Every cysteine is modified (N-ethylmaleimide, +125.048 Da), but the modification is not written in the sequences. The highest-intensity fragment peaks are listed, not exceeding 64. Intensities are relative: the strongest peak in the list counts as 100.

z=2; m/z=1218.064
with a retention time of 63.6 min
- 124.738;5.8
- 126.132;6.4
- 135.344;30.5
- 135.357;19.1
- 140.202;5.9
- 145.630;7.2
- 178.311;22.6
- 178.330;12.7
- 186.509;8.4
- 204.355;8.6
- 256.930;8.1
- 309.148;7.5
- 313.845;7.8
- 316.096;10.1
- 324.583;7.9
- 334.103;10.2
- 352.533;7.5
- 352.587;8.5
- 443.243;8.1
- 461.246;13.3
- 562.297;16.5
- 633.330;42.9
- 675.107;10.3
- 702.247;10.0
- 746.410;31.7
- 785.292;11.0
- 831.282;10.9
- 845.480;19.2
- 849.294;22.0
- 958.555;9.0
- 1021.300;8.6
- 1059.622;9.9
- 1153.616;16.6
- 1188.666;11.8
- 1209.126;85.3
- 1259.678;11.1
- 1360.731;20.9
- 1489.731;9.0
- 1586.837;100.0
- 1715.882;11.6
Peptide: EGM[+15.9949]EQEEPETAETLVIATGASAR [almost certain, 99%]
Elemental formula: C99H163N27O42S
Share of listed intensity explained: 56%
Cleavages seen: 13 of 22
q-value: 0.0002
Residues whose order the peaks leave open: E1-M3, E4-E6, P8-E9, G19-R23
Annotation:
b3-H2O+: 316.096
b3+: 334.103
y5-H2O+: 443.243
y5+: 461.246
y6+: 562.297
y7+: 633.330
b6-H2O+: 702.247
y8+: 746.410
b7-CH4SO+: 785.292
b7-H2O+: 831.282
y9+: 845.480
b7+: 849.294
y10+: 958.555
y11+: 1059.622
y12+: 1188.666
y13+: 1259.678
y14+: 1360.731
y16+: 1586.837
y17+: 1715.882

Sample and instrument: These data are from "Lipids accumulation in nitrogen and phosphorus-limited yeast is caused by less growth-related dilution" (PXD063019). Species listed for the study: Yarrowia lipolytica and Rhodotorula toruloides. Sample conditions: strain: IFO0880; material: cells; method: label-free data-dependent acquisition, Orbitrap Fusion Lumos. The peptides result from digestion with trypsin. Tandem mass spectra were obtained by HCD.